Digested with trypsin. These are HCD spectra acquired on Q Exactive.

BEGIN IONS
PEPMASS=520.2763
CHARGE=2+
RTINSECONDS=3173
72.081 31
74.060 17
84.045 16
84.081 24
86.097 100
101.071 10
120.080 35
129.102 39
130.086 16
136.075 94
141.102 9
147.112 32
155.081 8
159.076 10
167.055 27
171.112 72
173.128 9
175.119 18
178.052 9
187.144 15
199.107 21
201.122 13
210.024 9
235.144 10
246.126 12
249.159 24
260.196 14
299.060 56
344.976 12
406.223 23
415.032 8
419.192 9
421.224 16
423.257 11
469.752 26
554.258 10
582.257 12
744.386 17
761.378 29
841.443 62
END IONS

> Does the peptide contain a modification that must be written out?
No modifications to list.

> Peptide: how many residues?
A total of 9 residues.

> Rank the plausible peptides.
TPPASYYLK [almost certain]

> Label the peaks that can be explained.
147.112: y1
260.196: y2
423.257: y3
744.386: y6
841.443: y7
421.224: y7^2
469.752: y8^2
199.107: b2
129.102: y1-H2O
130.086: y1-NH3
74.060: a1
171.112: a2
159.076: internal-AS
419.192: internal-PASY
582.257: internal-PASYY
84.081: Imm-K-NH3
86.097: Imm-L/I
136.075: Imm-Y

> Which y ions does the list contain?
y1, y2, y3, y6, y7 and y8.

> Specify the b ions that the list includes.
b2.

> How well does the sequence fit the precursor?
Compared with the calculated m/z (520.2766), the error amounts to -0.5 ppm.